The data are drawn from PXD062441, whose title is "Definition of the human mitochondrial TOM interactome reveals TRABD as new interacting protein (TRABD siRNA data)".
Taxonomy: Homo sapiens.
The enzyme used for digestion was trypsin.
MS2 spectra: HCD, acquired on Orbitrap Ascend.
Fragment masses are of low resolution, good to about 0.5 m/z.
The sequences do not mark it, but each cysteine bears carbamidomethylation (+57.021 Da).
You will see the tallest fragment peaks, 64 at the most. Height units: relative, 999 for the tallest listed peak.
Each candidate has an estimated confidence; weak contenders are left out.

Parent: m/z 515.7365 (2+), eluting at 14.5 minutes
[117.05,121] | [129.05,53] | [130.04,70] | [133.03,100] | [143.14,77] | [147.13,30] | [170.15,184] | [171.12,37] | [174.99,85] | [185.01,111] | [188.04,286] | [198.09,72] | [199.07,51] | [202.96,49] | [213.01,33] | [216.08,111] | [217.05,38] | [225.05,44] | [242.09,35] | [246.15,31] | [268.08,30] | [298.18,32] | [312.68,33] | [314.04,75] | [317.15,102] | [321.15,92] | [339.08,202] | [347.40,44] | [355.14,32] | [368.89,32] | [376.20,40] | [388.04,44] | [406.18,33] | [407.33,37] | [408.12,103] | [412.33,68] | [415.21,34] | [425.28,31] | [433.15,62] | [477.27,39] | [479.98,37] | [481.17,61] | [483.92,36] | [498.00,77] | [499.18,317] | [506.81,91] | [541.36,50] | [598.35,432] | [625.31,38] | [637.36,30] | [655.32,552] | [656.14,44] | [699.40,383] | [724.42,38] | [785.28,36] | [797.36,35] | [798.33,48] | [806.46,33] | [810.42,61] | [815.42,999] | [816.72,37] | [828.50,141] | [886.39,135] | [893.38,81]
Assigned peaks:
y2: 298.18
y3: 412.33
y4: 541.36
y5: 598.35
y6: 699.40
y7: 828.50
b2: 202.96
b4: 433.15
y7-H2O: 810.42
b3-H2O: 314.04
b4-H2O: 415.21
a2: 174.99
y1 or b2-H2O: 185.01
parent-H2O^2: 506.81
Best candidate: DSETGENIR(+10)
Estimated probability: 99%
PTMs: a heavy SILAC label on R9
Calculated monoisotopic mass: 1029.4602 Da
Mass error: -1.7 ppm
Intensity explained: 25%
Bond coverage: 6 of 8
Protein's organism: Homo sapiens
Observed mass: 1029.458 Da
Order not fixed by the main ion series: D1-S2, I8-R9